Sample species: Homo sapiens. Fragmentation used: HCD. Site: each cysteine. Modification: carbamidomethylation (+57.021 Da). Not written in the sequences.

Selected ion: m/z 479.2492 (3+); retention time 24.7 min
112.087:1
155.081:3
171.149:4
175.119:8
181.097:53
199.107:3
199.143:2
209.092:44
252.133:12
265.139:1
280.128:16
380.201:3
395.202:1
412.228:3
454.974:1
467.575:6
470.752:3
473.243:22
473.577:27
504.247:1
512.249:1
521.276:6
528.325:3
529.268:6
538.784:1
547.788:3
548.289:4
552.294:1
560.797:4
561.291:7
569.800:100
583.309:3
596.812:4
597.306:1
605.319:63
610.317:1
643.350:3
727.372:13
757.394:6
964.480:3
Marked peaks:
* 569.80 = y11^2+
* 605.32 = y12^2+
* 209.09 = b2-18
* 473.58 = parent-17^3+
* 473.24 = parent-18^3+
* 280.13 = b3-18
* 727.37 = y7
* 175.12 = y1
* 561.29 = y11-17^2+
* 521.28 = y10^2+
* 529.27 = y5
* 560.80 = y11-18^2+
* 596.81 = y12-17^2+
* 380.20 = y11^3+
* 199.11 = a2
* 155.08 = internal PG
* 470.75 = y9^2+
* 412.23 = internal PTGR
* 265.14 = y5^2+
* 112.09 = Imm-R-17
* 395.20 = b8-17^2+
* 512.25 = y5-17
Candidate sequences: {"(+42.01)-SPAPTGRPTPGAER": "very strong"}
Molecular formula: C60H98N20O21
Matched intensity: 75%
Cleavages seen: 7 of 13
Observed mass: 1434.726 Da